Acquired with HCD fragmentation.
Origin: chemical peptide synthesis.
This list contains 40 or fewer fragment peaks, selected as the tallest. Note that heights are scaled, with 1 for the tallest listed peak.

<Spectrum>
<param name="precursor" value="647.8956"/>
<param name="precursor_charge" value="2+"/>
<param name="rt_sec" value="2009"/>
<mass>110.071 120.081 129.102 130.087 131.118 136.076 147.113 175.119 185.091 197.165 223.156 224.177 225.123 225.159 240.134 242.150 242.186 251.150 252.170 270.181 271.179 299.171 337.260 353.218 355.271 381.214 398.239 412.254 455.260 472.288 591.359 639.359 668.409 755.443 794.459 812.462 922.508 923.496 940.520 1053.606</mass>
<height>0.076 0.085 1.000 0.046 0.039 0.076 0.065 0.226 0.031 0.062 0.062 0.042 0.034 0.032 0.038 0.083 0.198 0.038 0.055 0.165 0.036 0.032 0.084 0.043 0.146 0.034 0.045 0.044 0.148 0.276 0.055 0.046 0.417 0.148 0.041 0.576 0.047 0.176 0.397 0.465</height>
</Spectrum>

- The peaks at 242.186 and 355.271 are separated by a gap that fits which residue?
  The observed gap, 113.085, agrees with the residue mass of leucine or isoleucine (L/I), 113.084.

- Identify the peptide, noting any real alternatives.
  LKLQGSPVPSLR
Probability correct: 0.99

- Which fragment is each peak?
  y8: 812.462
y10: 1053.606
y6: 668.409
y9: 940.520
y4: 472.288
y1: 175.119
b2: 242.186
y9-NH3: 923.496
y7: 755.443
y4-NH3: 455.260
b3: 355.271
b3-H2O: 337.260
int(LQ): 242.150
y11 2+: 591.359
y9-H2O: 922.508
b8 2+: 412.254
b2-H2O: 224.177
y8-H2O: 794.459
y2-NH3: 271.179
int(SPVP): 381.214
b2-NH3: 225.159
int(LQG): 299.171
int(SP): 185.091